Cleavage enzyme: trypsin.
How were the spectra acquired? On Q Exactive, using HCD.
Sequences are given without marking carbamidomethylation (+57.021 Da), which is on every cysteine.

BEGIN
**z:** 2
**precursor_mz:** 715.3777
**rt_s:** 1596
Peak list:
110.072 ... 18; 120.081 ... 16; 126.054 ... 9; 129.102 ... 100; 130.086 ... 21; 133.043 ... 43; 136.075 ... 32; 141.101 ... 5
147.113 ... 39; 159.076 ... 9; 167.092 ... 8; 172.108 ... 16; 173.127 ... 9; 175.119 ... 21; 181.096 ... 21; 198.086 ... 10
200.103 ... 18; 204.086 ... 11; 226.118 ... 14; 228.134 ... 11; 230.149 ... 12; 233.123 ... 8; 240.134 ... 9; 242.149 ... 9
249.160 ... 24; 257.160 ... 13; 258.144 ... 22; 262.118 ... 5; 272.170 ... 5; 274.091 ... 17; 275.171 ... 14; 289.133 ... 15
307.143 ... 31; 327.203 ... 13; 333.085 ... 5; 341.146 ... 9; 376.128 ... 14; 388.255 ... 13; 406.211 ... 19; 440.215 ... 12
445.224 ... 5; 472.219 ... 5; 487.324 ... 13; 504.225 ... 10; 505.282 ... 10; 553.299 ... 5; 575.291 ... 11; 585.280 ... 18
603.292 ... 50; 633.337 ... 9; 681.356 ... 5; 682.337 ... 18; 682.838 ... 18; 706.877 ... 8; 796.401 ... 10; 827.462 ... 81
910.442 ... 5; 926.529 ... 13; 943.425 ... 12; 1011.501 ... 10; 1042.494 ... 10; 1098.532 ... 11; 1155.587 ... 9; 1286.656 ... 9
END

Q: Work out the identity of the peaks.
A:
m/z 147.113: y1
m/z 275.171: y2
m/z 388.255: y3
m/z 487.324: y4
m/z 827.462: y7
m/z 926.529: y8
m/z 159.076: b2
m/z 376.128: b4
m/z 504.225: b5
m/z 603.292: b6
m/z 943.425: b9
m/z 472.219: b9^2
m/z 1042.494: b10
m/z 1155.587: b11
m/z 129.102: y1-H2O
m/z 130.086: y1-NH3
m/z 257.160: y2-H2O
m/z 258.144: y2-NH3
m/z 198.086: b3-H2O
m/z 585.280: b6-H2O
m/z 682.337: b7-H2O
m/z 341.146: int PQD
m/z 440.215: int VPQD
m/z 445.224: int GCKV
m/z 553.299: int PQDVL
m/z 681.356: int PQDVLQ
m/z 133.043: C(cam) immonium

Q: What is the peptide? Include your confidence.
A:
1. GTGCKVPQDVLQK (prob. 99%)

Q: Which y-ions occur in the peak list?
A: y1, y2, y3, y4, y7 and y8.

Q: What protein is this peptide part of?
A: Selenide, water dikinase 1 (SEPHS1, P49903), residues 28 to 40.

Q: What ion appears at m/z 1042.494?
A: m/z 1042.494 is identified as b10, representing the first 10 residues (GTGCKVPQDV), charge 1+.

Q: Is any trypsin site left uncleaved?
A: Yes; the enzyme missed 1, after K5.